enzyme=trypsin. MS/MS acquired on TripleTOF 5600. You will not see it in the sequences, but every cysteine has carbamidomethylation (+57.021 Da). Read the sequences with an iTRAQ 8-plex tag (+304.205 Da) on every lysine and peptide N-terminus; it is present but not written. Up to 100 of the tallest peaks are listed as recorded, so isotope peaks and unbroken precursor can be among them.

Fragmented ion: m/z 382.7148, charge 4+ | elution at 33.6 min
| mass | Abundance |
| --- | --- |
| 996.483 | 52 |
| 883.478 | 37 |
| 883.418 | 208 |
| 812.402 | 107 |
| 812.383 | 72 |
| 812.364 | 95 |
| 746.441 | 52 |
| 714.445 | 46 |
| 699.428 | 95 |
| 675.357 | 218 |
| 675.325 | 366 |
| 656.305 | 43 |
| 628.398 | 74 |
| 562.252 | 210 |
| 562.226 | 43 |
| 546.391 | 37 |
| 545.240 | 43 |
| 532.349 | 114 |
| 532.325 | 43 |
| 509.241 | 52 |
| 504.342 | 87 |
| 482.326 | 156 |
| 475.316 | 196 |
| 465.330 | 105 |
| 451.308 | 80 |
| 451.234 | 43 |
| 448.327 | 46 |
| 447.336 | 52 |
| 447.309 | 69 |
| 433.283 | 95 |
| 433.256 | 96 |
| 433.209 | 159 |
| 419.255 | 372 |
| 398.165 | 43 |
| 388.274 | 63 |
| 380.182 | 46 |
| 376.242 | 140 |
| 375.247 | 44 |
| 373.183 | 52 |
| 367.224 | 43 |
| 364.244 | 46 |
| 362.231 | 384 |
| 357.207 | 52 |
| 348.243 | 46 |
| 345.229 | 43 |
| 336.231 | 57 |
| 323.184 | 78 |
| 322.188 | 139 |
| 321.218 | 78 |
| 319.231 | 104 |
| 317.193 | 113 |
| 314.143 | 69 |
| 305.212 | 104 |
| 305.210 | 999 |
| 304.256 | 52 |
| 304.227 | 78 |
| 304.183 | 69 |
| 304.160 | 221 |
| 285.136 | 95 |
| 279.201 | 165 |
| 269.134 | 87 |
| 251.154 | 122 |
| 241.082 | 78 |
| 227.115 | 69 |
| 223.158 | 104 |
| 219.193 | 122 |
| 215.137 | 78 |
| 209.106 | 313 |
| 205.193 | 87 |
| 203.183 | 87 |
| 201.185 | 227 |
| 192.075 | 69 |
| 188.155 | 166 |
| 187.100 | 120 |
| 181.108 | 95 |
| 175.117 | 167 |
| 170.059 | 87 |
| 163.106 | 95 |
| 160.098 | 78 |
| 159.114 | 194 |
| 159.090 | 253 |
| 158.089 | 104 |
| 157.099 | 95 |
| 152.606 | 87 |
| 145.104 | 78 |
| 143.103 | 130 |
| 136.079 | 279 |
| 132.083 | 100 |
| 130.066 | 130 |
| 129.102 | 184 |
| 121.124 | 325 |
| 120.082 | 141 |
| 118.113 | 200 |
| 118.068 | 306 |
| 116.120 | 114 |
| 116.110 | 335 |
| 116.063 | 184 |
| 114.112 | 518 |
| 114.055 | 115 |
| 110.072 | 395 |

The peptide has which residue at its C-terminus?
That is arginine (R).

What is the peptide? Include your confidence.
- AGVLAHLEEER, probability 98%

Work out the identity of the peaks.
imm. H 110.072, reporter 114.112, reporter 116.110, reporter 116.120, reporter 118.113, y1-NH3 158.089, y1 175.117, y2 304.160, intact tag 305.212, b1 376.242, y3 433.209, a3 504.342, b3 532.349, y4 562.252, y5 675.325, y6 812.383, y7 883.418